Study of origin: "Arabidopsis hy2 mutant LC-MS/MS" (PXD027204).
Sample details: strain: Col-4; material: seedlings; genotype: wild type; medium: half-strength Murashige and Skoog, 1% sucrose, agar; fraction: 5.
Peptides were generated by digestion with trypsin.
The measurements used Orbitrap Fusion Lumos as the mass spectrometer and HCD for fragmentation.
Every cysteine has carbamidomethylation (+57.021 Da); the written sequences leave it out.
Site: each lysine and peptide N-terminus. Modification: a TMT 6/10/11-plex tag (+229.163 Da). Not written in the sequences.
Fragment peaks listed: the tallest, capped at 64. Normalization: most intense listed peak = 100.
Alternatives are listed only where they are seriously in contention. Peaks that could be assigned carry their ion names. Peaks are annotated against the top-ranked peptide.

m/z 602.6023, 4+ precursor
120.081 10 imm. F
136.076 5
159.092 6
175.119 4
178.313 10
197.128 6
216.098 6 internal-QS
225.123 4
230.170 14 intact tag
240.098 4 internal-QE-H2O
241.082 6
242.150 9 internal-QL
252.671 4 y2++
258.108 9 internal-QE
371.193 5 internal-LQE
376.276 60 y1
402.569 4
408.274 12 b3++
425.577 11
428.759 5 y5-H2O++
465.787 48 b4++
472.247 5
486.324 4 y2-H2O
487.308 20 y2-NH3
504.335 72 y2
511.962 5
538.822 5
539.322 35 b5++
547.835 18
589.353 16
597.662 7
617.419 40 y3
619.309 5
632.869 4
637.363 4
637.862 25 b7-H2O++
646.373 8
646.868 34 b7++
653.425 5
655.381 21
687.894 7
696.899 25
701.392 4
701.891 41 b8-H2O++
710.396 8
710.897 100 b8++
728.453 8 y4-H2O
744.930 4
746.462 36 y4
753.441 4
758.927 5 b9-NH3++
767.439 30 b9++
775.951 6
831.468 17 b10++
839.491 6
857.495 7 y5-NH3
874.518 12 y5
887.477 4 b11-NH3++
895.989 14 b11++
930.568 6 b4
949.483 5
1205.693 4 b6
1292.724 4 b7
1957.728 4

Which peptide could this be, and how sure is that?
KLDDFQSQLQELQK, secure

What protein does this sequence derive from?
65-kDa microtubule-associated protein 1 (MAP65-1, Q9FLP0), residues 159 to 172.